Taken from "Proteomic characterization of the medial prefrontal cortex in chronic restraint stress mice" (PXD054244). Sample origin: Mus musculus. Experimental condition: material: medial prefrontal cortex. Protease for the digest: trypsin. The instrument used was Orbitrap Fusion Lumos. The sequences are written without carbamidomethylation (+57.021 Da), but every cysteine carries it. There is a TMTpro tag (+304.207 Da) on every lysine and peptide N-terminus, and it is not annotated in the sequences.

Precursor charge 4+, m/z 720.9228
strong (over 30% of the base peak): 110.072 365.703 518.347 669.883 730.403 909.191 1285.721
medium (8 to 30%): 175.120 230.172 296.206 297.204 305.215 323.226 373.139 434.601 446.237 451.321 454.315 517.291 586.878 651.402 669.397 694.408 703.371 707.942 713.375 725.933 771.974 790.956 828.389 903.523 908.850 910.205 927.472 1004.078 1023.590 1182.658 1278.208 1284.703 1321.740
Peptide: KVAAGHELQPLAIVDQRPSSR
Probability: 90%
Other candidates: none
Chemical formula: C114[13C]14H216N34[15N]4O36 | Monoisotopic mass: 2879.6591 Da | Precursor mass error: +1.1 ppm | Share of listed intensity explained: 56% | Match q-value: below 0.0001 | From protein: Gap junction alpha-1 protein (Gja1, P23242) | Location: 346-366 | Precursor neutral mass: 2879.662 Da
Ion assignments:
y1 +R: 175.12
y4 +PSS: 446.24
y6 +QR: 730.40
y6^2: 365.70
y12^2: 669.88
b3^2 +KVA: 454.32
b5^2 +AG: 518.35
b6^2 +H: 586.88
b7^2 +E: 651.40
b7^3: 434.60
b8^2 +L: 707.94
b9^2 +Q: 771.97
y6-17: 713.38
y7-17: 828.39
y8-17: 927.47
y12-17: 1321.74
Imm-H: 110.07
tag ion: 305.22